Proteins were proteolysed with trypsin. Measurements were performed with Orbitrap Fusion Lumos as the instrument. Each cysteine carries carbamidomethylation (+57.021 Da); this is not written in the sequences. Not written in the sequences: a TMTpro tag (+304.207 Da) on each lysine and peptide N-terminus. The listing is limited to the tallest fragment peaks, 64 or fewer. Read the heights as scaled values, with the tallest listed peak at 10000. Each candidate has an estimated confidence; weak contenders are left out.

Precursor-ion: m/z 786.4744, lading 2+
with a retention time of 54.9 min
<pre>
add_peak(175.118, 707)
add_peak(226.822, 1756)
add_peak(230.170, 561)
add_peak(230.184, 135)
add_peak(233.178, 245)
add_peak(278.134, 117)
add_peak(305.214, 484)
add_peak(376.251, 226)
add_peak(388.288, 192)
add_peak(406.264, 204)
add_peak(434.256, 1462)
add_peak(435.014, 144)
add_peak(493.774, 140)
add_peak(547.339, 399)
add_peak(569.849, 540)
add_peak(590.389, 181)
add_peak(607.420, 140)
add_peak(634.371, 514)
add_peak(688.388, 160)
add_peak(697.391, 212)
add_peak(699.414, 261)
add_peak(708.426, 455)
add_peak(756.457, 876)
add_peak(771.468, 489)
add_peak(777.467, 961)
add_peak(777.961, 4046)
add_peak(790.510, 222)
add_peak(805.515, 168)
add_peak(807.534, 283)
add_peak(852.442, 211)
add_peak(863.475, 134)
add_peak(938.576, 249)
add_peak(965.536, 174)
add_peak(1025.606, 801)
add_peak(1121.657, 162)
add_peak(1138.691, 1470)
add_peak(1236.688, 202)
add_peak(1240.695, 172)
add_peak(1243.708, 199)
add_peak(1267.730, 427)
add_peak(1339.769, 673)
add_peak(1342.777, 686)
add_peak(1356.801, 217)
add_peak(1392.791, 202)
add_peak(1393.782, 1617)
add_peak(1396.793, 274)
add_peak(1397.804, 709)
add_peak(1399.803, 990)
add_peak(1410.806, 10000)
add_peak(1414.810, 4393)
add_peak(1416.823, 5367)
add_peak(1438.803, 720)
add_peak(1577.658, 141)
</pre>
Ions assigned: 175.118 is y1 | 607.420 is y2 | 807.534 is y4 | 938.576 is y5 | 1025.606 is y6 | 1138.691 is y7 | 569.849 is y7++ | 434.256 is b1 | 547.339 is b2 | 634.371 is b3 | 852.442 is b5 | 699.414 is b7++ | 590.389 is y2-NH3 | 790.510 is y4-NH3 | 1121.657 is y7-NH3 | 406.264 is a1 | 777.467 is p-H2O++ | 777.961 is p-NH3++ | 305.214 is cleaved tag
Ranking: {"EISMSIKR": "99%"}
Theoretical neutral mass: 1570.9362 Da
Matched intensity: 29%
Cleavages seen: 7 of 7
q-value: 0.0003
Residues whose order the peaks leave open: none